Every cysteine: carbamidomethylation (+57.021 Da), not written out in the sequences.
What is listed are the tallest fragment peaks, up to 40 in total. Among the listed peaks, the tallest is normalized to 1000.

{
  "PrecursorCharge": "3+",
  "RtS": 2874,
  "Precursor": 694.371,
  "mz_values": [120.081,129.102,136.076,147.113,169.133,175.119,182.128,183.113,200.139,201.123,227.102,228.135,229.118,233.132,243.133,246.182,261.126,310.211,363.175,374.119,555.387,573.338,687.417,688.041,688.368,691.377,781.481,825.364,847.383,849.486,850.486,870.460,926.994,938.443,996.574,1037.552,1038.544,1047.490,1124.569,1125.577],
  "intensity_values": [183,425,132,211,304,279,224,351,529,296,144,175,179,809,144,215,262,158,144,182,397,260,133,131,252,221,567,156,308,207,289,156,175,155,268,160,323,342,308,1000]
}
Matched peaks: 147.113: y_1+ +K; 246.182: y_2+ +V; 555.387: y_5+ +PLV; 781.481: y_7+ +PE; 996.574: y_9+ +SQ; 870.460: y_15++; 926.994: y_16++ +L; 229.118: b_2+ +Q(+0.98)V; 129.102: y_1-H2O+; 201.123: a_2+; 688.368: p-H2O+++; 310.211: internal-PLV; 374.119: internal-EDE
Match: Q(+0.98)VLEDEELKSQPEPLVVK [85%]
Molecular formula: C92H153N21O33; Calculated monoisotopic mass: 2080.0940 Da; Share of listed intensity explained: 31%; Bonds covered: 7 of 17; From protein: Methanethiol oxidase (SELENBP1, Q13228); Location: 362-379; Residues whose order the peaks leave open: Q1-V2, E4-K9, S10-Q11, P12-E13, P14-V16

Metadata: The sample was obtained from Homo sapiens. Fragmentation technique: HCD.